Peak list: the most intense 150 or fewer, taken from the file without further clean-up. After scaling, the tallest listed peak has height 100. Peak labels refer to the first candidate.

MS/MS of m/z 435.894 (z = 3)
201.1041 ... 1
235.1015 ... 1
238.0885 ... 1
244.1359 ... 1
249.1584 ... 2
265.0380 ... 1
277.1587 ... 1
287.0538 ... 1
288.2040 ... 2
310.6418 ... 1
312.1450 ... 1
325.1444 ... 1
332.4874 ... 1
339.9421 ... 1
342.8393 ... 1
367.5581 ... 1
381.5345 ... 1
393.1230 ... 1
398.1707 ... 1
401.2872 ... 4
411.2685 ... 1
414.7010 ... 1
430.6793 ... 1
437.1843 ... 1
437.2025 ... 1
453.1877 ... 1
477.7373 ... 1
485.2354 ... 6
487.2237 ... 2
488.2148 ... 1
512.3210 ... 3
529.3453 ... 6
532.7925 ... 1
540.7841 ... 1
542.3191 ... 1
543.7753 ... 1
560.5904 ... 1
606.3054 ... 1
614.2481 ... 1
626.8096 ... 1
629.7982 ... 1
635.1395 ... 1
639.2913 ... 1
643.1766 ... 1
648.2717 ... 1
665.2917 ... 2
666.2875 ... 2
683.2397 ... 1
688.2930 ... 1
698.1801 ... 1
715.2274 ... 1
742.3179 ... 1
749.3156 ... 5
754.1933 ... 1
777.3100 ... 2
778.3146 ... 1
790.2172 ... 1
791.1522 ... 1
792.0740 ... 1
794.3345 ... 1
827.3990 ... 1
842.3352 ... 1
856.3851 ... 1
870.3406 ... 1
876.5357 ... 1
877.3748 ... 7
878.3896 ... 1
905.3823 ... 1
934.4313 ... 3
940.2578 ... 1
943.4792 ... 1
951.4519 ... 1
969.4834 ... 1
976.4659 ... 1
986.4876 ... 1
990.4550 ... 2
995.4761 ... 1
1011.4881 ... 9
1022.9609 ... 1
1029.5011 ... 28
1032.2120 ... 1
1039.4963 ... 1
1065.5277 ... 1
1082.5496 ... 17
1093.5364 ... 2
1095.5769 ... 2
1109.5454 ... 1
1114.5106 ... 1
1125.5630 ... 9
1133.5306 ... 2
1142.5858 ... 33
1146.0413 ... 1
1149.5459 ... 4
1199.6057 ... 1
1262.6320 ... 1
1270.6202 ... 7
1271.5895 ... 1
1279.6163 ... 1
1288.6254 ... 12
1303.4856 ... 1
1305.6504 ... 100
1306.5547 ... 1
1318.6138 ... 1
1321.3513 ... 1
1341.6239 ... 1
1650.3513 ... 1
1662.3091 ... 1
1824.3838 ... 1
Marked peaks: prec at 1305.6504, y9 at 1142.5858, y8 at 1029.5011, y8-H2O at 1011.4881, y9-NH3 at 1125.5630, y4 at 529.3453, y3 at 401.2872, y4-NH3 at 512.3210, b6 at 777.3100, y2 at 288.2040, a2 at 249.1584, b9-NH3 at 1114.5106, y7-H2O++ at 477.7373, y9+++ at 381.5345, b2 at 277.1587, b6 isotope at 778.3146, b7 at 905.3823
First choice: YLGYLEQLLR + a potassium ion in place of a proton (+37.956 Da) (site open) (probable, 90%)
Protein: Alpha-S1-casein (CSN1S1, P02662); Location: 106-115

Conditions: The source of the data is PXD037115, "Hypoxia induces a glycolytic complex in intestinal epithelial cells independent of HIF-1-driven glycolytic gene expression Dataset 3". Biological source: Homo sapiens. Conditions of this sample: strain: Caco-2; material: cells. Digestion enzyme: trypsin. Data were collected on Q Exactive. Note that fragments of known charge are reported as if singly charged.